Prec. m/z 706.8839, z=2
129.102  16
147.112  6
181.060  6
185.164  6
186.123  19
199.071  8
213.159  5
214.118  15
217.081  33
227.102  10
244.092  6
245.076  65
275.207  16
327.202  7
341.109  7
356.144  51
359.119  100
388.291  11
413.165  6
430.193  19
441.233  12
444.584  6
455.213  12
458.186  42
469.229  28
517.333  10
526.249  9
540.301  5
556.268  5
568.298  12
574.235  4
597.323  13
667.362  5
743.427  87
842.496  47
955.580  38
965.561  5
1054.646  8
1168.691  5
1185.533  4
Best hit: DENVIVPEEIKK
Probability: 99%
PTMs: none
Molecular formula: C62H105N15O22
Monoisotopic mass: 1411.7559 Da
Precursor error: -1.8 ppm
Explained intensity: 89%
Cleavages seen: 9 of 11
Neutral mass: 1411.753 Da
Assigned peaks: y1 at 147.112; y2 at 275.207; y3 at 388.291; y4 at 517.333; y6 at 743.427; y7 at 842.496; y8 at 955.580; y9 at 1054.646; y10 at 1168.691; b2 at 245.076; b3 at 359.119; b4 at 458.186; y1-H2O at 129.102; b3-H2O at 341.109; a2 at 217.081; a4 at 430.193; int VI-CO at 185.164; int NV-CO at 186.123; int VI at 213.159; int NV at 214.118; int PE at 227.102; int EN at 244.092; int NVI at 327.202; int PEE at 356.144; int VPEE at 455.213; int PEEI at 469.229; int PEEIK at 597.323

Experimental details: Sample: Homo sapiens. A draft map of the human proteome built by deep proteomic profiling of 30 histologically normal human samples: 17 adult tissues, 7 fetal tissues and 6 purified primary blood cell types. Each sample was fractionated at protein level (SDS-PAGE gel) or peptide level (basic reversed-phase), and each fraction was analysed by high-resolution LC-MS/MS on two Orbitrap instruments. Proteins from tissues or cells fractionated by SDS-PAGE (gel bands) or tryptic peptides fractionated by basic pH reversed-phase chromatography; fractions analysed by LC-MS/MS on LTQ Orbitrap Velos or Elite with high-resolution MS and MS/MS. The sample was digested using trypsin. Acquired with HCD fragmentation.